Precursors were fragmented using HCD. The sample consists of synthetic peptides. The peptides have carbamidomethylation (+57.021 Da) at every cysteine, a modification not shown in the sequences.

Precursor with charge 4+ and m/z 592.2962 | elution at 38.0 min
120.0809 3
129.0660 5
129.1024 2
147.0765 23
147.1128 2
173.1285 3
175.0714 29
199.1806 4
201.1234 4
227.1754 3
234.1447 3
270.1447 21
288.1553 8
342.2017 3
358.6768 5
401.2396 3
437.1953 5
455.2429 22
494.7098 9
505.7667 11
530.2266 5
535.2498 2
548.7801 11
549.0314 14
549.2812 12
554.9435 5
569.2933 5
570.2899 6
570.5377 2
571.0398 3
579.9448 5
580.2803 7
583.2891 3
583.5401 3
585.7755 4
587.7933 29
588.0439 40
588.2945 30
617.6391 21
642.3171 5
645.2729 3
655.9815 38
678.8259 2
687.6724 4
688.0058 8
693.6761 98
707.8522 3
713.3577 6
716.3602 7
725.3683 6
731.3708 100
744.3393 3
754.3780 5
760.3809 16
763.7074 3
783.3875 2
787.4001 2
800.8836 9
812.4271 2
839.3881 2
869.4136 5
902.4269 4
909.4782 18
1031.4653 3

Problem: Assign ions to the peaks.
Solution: 147.1128 y1 +K, 234.1447 y2 +S, 713.3577 y7, 812.4271 y8 +V, 909.4782 y9 +P, 455.2429 y9 2+, 505.7667 y10 2+ +T, 570.2899 y11 2+ +E, 707.8522 y13 2+ +FQ, 800.8836 y15 2+ +GE, 869.4136 y16 2+ +H, 579.9448 y16 3+, 617.6391 y17 3+ +I, 655.9815 y18 3+ +D, 693.6761 y19 3+ +L, 731.3708 y20 3+ +L, 548.7801 y20 4+, 760.3809 y21 3+ +S, 570.5377 y21 4+, 175.0714 b2 +SS, 288.1553 b3 +L, 401.2396 b4 +L, 678.8259 b12 2+, 129.1024 y1-H2O, 270.1447 b3-H2O, 147.0765 a2, 587.7933 p-H2O 4+, 588.0439 p-NH3 4+, 173.1285 int SL-CO, 199.1806 int LL-CO, 201.1234 int SL, 227.1754 int LL, 342.2017 int LLD, 120.0809 imm F, 549.0314 y20 4+ iso1, 549.2812 y20 4+ iso2, 580.2803 y16 3+ iso1, 588.2945 p-NH3 4+ iso1

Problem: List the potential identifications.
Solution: SSLLDIHGEFQETPVGHDAVSK
P(correct): 99%